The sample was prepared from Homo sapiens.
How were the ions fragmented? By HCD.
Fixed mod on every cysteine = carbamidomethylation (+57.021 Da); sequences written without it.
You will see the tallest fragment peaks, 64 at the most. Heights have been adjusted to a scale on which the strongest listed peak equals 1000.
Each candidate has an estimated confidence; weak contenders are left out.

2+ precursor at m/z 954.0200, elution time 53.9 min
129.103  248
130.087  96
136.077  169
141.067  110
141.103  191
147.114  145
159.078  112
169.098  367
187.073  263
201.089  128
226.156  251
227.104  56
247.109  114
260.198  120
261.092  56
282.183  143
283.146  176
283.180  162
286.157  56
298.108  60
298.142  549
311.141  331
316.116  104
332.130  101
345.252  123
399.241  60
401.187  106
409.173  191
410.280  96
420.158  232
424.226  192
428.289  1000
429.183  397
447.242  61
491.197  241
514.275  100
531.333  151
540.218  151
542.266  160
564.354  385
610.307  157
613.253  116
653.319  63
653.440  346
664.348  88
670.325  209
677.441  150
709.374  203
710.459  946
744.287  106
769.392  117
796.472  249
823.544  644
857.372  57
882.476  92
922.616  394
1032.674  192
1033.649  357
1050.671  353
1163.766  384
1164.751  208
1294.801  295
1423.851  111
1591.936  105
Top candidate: GEEPAEMIQVLGPKPALK (99%)
Theoretical neutral mass: 1906.0234 Da
Precursor error: +1.1 ppm
Explained intensity: 69%
Peaks accounted for:
mz,ion
147.114,y1
260.198,y2
428.289,y4
653.440,y6
710.459,y7
823.544,y8
922.616,y9
1050.671,y10
1163.766,y11
1294.801,y12
1423.851,y13
1591.936,y15
796.472,y15^2
187.073,b2
316.116,b3
613.253,b6
744.287,b7
857.372,b8
129.103,y1-18
130.087,y1-17
410.280,y4-18
1033.649,y10-17
298.108,b3-18
159.078,a2
141.103,internal PA-28
169.098,internal PA
201.089,internal AE
226.156,internal PK
227.104,internal EP
261.092,internal EM
282.183,internal PAL
283.180,internal GPK
298.142,internal EPA
332.130,internal AEM
429.183,internal PAEM
542.266,internal PAEMI
670.325,internal PAEMIQ